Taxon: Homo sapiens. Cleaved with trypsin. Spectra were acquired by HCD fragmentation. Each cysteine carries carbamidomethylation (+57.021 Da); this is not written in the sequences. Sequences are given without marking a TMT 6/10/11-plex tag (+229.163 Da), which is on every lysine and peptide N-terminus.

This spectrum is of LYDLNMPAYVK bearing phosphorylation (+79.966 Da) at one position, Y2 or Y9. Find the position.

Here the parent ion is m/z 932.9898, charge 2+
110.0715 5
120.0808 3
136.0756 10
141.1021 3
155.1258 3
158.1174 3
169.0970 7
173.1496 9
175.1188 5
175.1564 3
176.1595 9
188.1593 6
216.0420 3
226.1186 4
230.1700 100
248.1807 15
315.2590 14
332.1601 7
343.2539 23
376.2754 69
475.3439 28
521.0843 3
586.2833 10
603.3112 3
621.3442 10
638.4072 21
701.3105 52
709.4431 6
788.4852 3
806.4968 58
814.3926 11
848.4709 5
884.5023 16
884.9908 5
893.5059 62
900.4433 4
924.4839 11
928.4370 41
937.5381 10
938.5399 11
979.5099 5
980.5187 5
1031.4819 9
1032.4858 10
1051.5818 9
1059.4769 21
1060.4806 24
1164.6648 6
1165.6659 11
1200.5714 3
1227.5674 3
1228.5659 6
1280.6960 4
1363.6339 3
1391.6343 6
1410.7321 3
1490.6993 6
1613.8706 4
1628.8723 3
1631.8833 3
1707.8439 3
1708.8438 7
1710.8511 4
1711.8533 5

Y2 bears the modification, and the peptide is LY[Phospho]DLNMPAYVK. The ions b3 at 701.3105, y5 at 806.4968 and b5 at 928.4370 fit Y2 and not Y9.

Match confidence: very strong, 99%
Annotation:
136.0756: imm Y
141.1021: PA-CO internal
169.0970: PA internal
216.0420: imm Y(ph)
230.1700: intact tag
315.2590: a1
332.1601: PAY internal
343.2539: b1
376.2754: y1
475.3439: y2
586.2833: b2
638.4072: y3
701.3105: b3
709.4431: y4
806.4968: y5
814.3926: b4
900.4433: a5
928.4370: b5
937.5381: y6
938.5399: y6 iso1
1031.4819: a6
1032.4858: a6 iso1
1051.5818: y7
1059.4769: b6
1060.4806: b6 iso1
1164.6648: y8
1227.5674: b8